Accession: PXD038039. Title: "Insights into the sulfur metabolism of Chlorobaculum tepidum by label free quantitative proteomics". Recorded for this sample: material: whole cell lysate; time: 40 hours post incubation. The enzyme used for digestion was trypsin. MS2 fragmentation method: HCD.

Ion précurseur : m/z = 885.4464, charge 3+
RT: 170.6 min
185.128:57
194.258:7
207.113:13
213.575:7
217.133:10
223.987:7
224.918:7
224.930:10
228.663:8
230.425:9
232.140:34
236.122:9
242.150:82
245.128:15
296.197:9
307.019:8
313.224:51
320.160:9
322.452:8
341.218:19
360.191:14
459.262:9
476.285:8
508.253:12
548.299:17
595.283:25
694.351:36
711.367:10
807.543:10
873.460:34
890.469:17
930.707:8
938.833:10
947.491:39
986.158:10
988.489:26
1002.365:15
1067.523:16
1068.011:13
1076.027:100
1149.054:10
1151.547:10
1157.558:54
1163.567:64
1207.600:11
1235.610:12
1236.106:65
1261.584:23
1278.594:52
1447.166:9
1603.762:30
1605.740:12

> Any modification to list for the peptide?
No.

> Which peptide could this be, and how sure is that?
ALGVYPFFRPIDDSEGPVVSFEGR, near certain, 99%

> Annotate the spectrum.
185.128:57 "b2"
194.258:7 "unassigned"
207.113:13 "unassigned"
213.575:7 "unassigned"
217.133:10 "internal-PF-CO"
223.987:7 "unassigned"
224.918:7 "unassigned"
224.930:10 "unassigned"
228.663:8 "unassigned"
230.425:9 "unassigned"
232.140:34 "y2"
236.122:9 "unassigned"
242.150:82 "b3"
245.128:15 "internal-PF"
296.197:9 "internal-PVV"
307.019:8 "unassigned"
313.224:51 "a4"
320.160:9 "internal-GVY"
322.452:8 "unassigned"
341.218:19 "b4"
360.191:14 "internal-VYP"
459.262:9 "unassigned"
476.285:8 "unassigned"
508.253:12 "y4"
548.299:17 "internal-PFFR"
595.283:25 "y5"
694.351:36 "y6"
711.367:10 "unassigned"
807.543:10 "unassigned"
873.460:34 "unassigned"
890.469:17 "y8"
930.707:8 "unassigned"
938.833:10 "unassigned"
947.491:39 "y9"
986.158:10 "unassigned"
988.489:26 "unassigned"
1002.365:15 "unassigned"
1067.523:16 "y19-NH3^2+"
1068.011:13 "unassigned"
1076.027:100 "y19^2+"
1149.054:10 "y20-NH3^2+"
1151.547:10 "unassigned"
1157.558:54 "y20^2+"
1163.567:64 "y11"
1207.600:11 "unassigned"
1235.610:12 "y22^2+"
1236.106:65 "unassigned"
1261.584:23 "unassigned"
1278.594:52 "y12"
1447.166:9 "unassigned"
1603.762:30 "y15"
1605.740:12 "unassigned"

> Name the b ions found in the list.
b2, b3 and b4.

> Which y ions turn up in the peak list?
y2, y4, y5, y6, y8, y9, y11, y12, y15, y19, y20 and y22.

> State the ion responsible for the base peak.
Assignment for m/z 1076.027: y19^2+, i.e. the last 19 residues (PFFRPIDDSEGPVVSFEGR), charge 2+.

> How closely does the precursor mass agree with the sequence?
The computed m/z is 885.4465; the error is therefore -0.1 ppm.